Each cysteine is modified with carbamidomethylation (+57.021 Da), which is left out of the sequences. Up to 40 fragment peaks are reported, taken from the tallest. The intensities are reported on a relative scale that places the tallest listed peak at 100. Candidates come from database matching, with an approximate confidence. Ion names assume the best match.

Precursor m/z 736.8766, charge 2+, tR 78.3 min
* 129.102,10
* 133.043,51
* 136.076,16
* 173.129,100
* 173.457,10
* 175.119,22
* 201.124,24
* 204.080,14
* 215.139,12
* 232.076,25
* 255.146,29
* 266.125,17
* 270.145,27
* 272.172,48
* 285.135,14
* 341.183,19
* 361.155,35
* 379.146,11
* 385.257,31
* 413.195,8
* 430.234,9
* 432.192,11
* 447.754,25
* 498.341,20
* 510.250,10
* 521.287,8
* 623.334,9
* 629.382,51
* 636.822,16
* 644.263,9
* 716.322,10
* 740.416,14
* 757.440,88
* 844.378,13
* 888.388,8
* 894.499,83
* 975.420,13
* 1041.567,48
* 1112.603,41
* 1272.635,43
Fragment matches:
* 175.12 = y(1)
* 272.17 = y(2)
* 385.26 = y(3)
* 498.34 = y(4)
* 629.38 = y(5)
* 757.44 = y(6)
* 894.50 = y(7)
* 447.75 = y(7) 2+
* 1041.57 = y(8)
* 521.29 = y(8) 2+
* 1112.60 = y(9)
* 1272.64 = y(10)
* 636.82 = y(10) 2+
* 201.12 = b(2)
* 361.16 = b(3)
* 432.19 = b(4)
* 716.32 = b(6)
* 844.38 = b(7)
* 975.42 = b(8)
* 255.15 = y(2)-NH3
* 740.42 = y(6)-NH3
* 173.13 = a(2)
* 204.08 = internal CA-CO
* 232.08 = internal CA
* 266.13 = internal HQ
* 285.14 = internal FH
* 379.15 = internal CAF
* 413.20 = internal FHQ
* 510.25 = internal HQMI
* 133.04 = imm(C(cam))
First choice: SICAFHQMILPR [0.99]
PTMs: only the fixed ones | Calculated monoisotopic mass: 1471.7428 Da | Precursor mass error: -2.8 ppm | Intensity explained: 88% | Source protein: Glutaconyl-CoA decarboxylase subunit alpha (gcdA, D5RC23)

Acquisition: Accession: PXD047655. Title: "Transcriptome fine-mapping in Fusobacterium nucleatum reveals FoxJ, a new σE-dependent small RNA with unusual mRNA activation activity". The sample derives from Fusobacterium nucleatum subsp. nucleatum ATCC 23726. Sample details: strain: ATCC 23726; material: cells; genome: NZ_CP028109.1. Digestion of the proteins employed trypsin. Precursors were fragmented using HCD; instrument: Orbitrap Fusion.